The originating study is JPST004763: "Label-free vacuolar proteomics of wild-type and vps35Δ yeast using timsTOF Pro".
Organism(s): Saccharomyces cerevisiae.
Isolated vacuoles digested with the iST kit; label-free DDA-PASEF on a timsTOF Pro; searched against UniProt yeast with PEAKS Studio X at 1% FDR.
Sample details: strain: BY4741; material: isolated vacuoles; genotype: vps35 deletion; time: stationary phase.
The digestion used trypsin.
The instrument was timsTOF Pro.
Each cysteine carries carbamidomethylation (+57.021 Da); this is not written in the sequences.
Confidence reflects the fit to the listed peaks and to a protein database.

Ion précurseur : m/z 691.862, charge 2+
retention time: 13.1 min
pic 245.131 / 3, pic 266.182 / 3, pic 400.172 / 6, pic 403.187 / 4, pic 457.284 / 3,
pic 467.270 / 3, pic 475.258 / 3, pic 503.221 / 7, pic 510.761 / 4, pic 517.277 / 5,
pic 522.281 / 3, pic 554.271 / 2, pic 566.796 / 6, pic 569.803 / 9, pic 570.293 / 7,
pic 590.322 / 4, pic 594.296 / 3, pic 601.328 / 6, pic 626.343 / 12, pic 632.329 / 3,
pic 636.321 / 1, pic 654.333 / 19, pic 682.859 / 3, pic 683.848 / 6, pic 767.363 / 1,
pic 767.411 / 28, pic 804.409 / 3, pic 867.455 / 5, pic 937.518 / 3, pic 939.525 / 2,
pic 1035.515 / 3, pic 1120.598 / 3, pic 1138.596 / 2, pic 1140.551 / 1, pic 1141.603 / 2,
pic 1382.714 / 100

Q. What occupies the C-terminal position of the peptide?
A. R, that is, arginine.

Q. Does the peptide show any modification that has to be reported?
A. Nope.

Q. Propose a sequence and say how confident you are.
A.
#1 MLSNGILHNEVR - 99%

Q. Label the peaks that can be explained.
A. y4 = 517.277, y5 = 654.333, y6 = 767.411, y8 = 937.518, y10 = 1138.596, y10 2+ = 569.803, y11 2+ = 626.343, b2 = 245.131, b5 = 503.221, y5-H2O = 636.321, y10-H2O = 1120.598, p-H2O 2+ = 682.859, p = 1382.714

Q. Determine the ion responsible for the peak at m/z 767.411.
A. The peak at m/z 767.411 is the ion y6, which here means the last 6 residues (LHNEVR), charge 1+.

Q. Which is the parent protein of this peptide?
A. Lipid droplet phospholipase 1 (LPL1, Q08448), residues 304 to 315.

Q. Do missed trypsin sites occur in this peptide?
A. No missed sites.

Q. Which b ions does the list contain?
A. b2 and b5.